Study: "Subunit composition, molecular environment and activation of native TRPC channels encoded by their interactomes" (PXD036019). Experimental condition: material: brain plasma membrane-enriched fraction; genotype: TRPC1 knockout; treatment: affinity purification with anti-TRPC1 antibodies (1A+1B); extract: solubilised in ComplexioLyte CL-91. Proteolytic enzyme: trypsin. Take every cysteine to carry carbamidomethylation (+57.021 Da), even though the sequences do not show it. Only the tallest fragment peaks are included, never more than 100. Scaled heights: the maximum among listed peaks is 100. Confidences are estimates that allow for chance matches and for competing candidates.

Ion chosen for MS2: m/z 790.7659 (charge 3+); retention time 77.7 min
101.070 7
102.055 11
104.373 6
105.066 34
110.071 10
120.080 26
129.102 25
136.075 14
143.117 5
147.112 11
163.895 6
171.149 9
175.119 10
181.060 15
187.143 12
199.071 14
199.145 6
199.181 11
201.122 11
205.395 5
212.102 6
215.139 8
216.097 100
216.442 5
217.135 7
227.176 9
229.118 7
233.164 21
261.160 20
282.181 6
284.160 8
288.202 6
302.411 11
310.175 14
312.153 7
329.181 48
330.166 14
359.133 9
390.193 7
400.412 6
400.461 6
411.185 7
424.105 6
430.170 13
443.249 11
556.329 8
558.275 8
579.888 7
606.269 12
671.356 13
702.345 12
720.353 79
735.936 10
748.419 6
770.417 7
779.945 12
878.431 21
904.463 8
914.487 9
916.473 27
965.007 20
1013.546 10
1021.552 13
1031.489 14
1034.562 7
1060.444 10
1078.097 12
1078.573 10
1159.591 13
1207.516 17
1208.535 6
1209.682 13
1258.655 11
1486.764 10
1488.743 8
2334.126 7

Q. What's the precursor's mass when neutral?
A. The calculation (m/z − 1.00728) × 3 returns 2369.276 Da.

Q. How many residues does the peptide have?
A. The peptide is 21 residues long.

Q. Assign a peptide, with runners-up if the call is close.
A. SQLITDIIDIVKDPVPPSEYK (confidence 0.99)

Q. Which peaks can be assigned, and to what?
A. 101.070: immonium Q, 102.055: immonium E, 129.102: y1-H2O, 136.075: immonium Y, 147.112: y1, 187.143: internal-IT-CO, 199.071: b2-NH3, 199.181: internal-LI-CO, 201.122: internal-DI-CO, 215.139: internal-IT, 216.097: b2, 227.176: internal-LI, 229.118: internal-DI, 310.175: y2, 312.153: y5++, 329.181: b3, 330.166: internal-ITD, 411.185: internal-PPSE, 443.249: internal-LITD, 606.269: y5-NH3, 702.345: y6-H2O, 720.353: y6, 914.487: y16++, 916.473: y8, 965.007: y17++, 1021.552: y18++, 1031.489: y9, 1078.097: y19++, 1159.591: y10, 1258.655: y11, 1486.764: y13

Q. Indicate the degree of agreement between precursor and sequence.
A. Calculated m/z 790.7649 implies an error of +1.2 ppm.

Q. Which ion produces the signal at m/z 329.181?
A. The annotation at m/z 329.181 is b3, which stands for the first 3 residues (SQL), charge 1+.

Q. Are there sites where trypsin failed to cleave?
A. Total missed: 1 (after K12).